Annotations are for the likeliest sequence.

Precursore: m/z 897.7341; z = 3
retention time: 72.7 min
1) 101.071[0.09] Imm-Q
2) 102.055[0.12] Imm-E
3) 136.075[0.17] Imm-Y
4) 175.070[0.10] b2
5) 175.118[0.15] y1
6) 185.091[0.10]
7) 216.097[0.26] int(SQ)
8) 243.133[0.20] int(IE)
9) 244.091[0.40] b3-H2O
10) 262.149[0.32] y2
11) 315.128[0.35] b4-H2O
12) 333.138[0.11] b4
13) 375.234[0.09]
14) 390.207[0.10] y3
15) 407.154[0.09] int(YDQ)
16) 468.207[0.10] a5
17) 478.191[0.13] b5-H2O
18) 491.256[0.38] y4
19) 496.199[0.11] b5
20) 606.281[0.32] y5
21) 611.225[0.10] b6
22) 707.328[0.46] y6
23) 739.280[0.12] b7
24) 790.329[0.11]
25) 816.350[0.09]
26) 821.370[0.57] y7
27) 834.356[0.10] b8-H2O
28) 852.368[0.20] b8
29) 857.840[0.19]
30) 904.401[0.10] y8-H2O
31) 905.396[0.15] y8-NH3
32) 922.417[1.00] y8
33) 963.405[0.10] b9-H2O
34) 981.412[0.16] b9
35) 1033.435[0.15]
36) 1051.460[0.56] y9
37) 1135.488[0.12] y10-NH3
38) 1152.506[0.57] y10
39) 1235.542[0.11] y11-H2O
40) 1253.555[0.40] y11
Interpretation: SSSAYDQIELESQTTETNTDTQSR
How sure: confident
Modified residues: none; Chemical formula: C107H171N31O50; Calculated monoisotopic mass: 2690.1791 Da; Error: +0.5 ppm; Intensity explained: 92%; Bonds covered: 18 of 23; Precursor neutral mass: 2690.180 Da; Stretches of unproven order: S3-A4, L10-Q13

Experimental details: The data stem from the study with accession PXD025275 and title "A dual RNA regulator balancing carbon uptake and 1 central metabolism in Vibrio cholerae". This sample is of Vibrio cholerae O1 biovar El Tor str. N16961 origin. Sample details: material: cell lysate immunoprecipitate; genotype: wild type with SPA-tagged vcdP over-expression plasmid; treatment: anti-FLAG pull-down; medium: LB; time: mid-log phase. Digestion protease: trypsin. Spectra from Q Exactive Plus, fragmentation method HCD.